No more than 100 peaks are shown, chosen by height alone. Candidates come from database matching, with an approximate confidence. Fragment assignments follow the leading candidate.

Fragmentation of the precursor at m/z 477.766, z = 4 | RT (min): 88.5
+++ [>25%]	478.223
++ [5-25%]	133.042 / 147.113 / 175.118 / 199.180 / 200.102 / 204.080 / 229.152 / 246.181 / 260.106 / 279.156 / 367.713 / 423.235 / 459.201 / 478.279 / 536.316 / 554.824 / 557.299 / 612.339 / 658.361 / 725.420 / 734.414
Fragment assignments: 147.113: y1, 246.181: y2, 554.824: y10^2, 612.339: y11^2, 725.420: y13^2, 260.106: b2, 459.201: b4, 229.152: y2-NH3, 200.102: int AQ, 133.042: immonium C(cam)
Matches:
#1 VC(+57.02)AQLIDGAKNEHLIVK, probability 90%
Chemical formula: C83H142N24O25S | Monoisotopic mass: 1907.0299 Da | Bond coverage: 6 of 16 | Protein: Small ribosomal subunit protein uS10 (rps-20, Q8WQA8) | Protein positions: 34-50 | Species: Caenorhabditis elegans

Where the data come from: The sample originates from Caenorhabditis elegans. Conditions of this sample: material: whole animals, neuronal proteins labelled by TurboID; genotype: pkc-1(nj3) loss of function; pan-neuronal TurboID; time: young adult; extract: streptavidin-enriched proteins, total peptides. Digestion protease: trypsin. MS/MS on Q Exactive HF, fragmentation by HCD.